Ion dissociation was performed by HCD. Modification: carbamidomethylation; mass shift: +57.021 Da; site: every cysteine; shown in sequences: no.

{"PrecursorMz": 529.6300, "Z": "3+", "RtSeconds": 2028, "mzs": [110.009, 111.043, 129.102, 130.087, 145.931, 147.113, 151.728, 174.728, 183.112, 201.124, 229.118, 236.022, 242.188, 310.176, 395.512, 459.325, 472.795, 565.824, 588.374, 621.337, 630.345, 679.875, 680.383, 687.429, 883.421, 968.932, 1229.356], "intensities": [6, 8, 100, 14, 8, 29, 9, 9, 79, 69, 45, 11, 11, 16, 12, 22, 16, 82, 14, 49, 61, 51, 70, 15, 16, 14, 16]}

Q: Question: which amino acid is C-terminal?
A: K, that is, lysine.

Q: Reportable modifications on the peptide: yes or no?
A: None to report.

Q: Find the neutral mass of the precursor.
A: Take the m/z, subtract 1.00728, multiply what remains by 3, and you get 1585.868 Da.

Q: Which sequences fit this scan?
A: EVVEGEKEVEALKK (prob. 0.90)

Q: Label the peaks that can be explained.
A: y1 147.113, y4 459.325, y5 588.374, y6 687.429, y8(2+) 472.795, y10(2+) 565.824, y11(2+) 630.345, y12(2+) 679.875, b2 229.118, y1-18 129.102, y1-17 130.087, y11-18(2+) 621.337, b3-18 310.176, b8-17 883.421, a2 201.124, int(LK) 242.188, y12(2+)+i 680.383

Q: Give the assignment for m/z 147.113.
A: The ion y1 accounts for m/z 147.113: the last residue (K), charge 1+.

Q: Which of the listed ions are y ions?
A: y1, y4, y5, y6, y8, y10, y11 and y12.

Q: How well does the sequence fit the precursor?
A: Error +7.5 ppm vs. calculated m/z 529.6260.

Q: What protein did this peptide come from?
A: BCL2/adenovirus E1B 19 kDa protein-interacting protein 3-like (BNIP3L, O60238), residues 123 to 136.